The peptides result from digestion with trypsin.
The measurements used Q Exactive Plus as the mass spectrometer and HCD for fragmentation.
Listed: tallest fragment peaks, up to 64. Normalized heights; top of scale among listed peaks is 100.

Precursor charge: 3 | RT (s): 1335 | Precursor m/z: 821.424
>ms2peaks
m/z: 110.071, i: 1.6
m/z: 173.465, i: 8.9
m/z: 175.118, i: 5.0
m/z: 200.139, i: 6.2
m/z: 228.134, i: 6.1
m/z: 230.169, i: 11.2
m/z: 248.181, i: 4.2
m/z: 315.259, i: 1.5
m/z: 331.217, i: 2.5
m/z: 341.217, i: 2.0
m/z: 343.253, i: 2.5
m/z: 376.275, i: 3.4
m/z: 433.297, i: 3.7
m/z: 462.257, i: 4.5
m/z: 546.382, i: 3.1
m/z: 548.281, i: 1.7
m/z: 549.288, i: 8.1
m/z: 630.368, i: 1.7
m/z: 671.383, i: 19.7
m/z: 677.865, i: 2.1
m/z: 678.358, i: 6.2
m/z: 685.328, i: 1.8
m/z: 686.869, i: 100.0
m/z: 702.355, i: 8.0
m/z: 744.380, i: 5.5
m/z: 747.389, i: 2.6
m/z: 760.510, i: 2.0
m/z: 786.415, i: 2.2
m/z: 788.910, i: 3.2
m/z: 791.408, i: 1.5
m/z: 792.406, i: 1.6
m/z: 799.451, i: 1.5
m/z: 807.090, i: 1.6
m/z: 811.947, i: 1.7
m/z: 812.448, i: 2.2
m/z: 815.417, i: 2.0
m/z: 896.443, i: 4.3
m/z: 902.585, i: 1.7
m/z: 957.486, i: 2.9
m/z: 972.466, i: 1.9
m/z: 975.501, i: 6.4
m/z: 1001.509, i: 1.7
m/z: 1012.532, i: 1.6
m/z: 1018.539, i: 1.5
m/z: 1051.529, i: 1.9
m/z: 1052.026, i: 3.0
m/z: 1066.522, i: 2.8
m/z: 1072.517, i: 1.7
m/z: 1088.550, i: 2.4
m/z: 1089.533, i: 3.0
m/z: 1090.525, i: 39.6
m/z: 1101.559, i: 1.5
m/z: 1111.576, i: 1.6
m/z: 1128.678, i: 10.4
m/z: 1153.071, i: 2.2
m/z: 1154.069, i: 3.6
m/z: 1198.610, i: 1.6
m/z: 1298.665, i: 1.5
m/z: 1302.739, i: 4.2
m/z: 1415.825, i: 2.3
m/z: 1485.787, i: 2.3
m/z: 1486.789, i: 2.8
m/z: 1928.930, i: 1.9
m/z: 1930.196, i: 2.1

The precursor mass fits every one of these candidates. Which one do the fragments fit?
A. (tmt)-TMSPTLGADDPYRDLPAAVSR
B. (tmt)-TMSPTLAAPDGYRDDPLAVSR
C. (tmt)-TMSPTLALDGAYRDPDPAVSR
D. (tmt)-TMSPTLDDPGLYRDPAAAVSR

Option D. Match counts for b and y ions: 8 for A, 8 for B, 9 for C and 15 for D.

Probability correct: 99%
Explained peaks: 175.12: y1 +R, 671.38: y7, 786.42: y8 +D, 686.87: y13 2+, 744.38: y14 2+ +D, 957.49: y18 2+, 1066.52: y20 2+ +MS, 331.22: b1 +(tmt)-T, 462.26: b2 +M, 549.29: b3 +S, 747.39: b5 +PT, 975.50: b7 +LD, 1090.53: b8 +D, 896.44: b14 2+, 1051.53: b18 2+, 1088.55: y10-NH3, 677.87: y13-H2O 2+, 678.36: y13-NH3 2+, 1072.52: b8-H2O, 815.42: precursor-H2O 3+, 548.28: internal LYRD, 702.36: internal PGLYRD, 230.17: tag ion, 1052.03: b18 2+ M+1